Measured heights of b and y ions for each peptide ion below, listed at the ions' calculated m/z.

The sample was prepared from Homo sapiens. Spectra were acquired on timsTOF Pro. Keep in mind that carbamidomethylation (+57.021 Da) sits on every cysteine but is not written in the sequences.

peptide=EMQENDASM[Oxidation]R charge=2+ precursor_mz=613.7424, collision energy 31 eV
> 389.149 ... 8 (b3)
> 409.186 ... 51 (y3)
> 480.223 ... 70 (y4)
> 518.192 ... 39 (b4)
> 595.250 ... 100 (y5)
> 709.293 ... 61 (y6)
> 838.336 ... 43 (y7)
> 966.395 ... 56 (y8)

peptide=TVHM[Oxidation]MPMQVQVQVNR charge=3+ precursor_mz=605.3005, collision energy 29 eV
> 258.648 ... 21 (y4²⁺)
> 338.182 ... 8 (b3)
> 357.159 ... 16 (b6²⁺)
> 388.230 ... 23 (y3)
> 422.679 ... 19 (b7²⁺)
> 485.218 ... 19 (b4)
> 486.709 ... 34 (b8²⁺)
> 516.289 ... 56 (y4)
> 536.243 ... 23 (b9²⁺)
> 600.272 ... 12 (b10²⁺)
> 615.357 ... 100 (y5)
> 616.258 ... 18 (b5)
> 649.806 ... 18 (b11²⁺)
> 665.342 ... 21 (y11²⁺)
> 713.311 ... 12 (b6)
> 743.416 ... 96 (y6)
> 807.389 ... 17 (y13²⁺)
> 842.484 ... 21 (y7)
> 844.351 ... 25 (b7)
> 970.543 ... 25 (y8)
> 972.410 ... 16 (b8)
> 1071.478 ... 17 (b9)
> 1199.537 ... 12 (b10)

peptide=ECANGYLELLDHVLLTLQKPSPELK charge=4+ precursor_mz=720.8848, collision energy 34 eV
> 486.292 ... 34 (y4)
> 520.311 ... 71 (y9²⁺)
> 570.835 ... 74 (y10²⁺)
> 670.377 ... 42 (y6)
> 733.453 ... 99 (y13²⁺)
> 798.472 ... 46 (y7)
> 859.496 ... 100 (y15²⁺)
> 916.038 ... 73 (y16²⁺)
> 937.372 ... 29 (b8)
> 1039.615 ... 74 (y9)
> 1093.643 ... 69 (y19²⁺)

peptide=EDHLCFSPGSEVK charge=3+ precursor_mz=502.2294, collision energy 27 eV
> 308.669 ... 20 (y6²⁺)
> 382.136 ... 20 (b3)
> 462.256 ... 21 (y4)
> 495.220 ... 17 (b4)
> 519.277 ... 28 (y5)
> 616.330 ... 100 (y6)
> 655.250 ... 35 (b5)
> 688.319 ... 20 (y12²⁺)
> 703.362 ... 22 (y7)
> 802.319 ... 23 (b6)
> 850.430 ... 14 (y8)
> 889.351 ... 17 (b7)

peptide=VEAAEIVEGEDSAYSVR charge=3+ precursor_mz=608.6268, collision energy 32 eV
> 361.219 ... 28 (y3)
> 371.193 ... 41 (b4)
> 500.235 ... 77 (b5)
> 524.283 ... 29 (y4)
> 556.746 ... 36 (y10²⁺)
> 595.320 ... 47 (y5)
> 613.319 ... 40 (b6)
> 682.352 ... 46 (y6)
> 712.388 ... 100 (b7)
> 797.379 ... 23 (y7)
> 798.381 ... 39 (y15²⁺)
> 841.430 ... 33 (b8)
> 926.421 ... 20 (y8)
> 983.443 ... 19 (y9)
> 1112.485 ... 15 (y10)
> 1211.554 ... 10 (y11)
> 1324.638 ... 22 (y12)

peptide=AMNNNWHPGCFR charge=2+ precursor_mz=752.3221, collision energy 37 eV
> 431.171 ... 43 (b4)
> 482.218 ... 22 (y3)
> 539.240 ... 34 (y4)
> 636.292 ... 100 (y5)
> 773.351 ... 28 (y6)
> 868.352 ... 49 (b7)
> 959.430 ... 41 (y7)
> 1073.473 ... 21 (y8)
> 1301.559 ... 33 (y10)

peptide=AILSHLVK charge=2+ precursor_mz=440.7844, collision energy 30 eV
> 246.181 ... 54 (y2)
> 496.324 ... 61 (y4)
> 522.303 ... 85 (b5)
> 583.356 ... 81 (y5)
> 696.440 ... 100 (y6)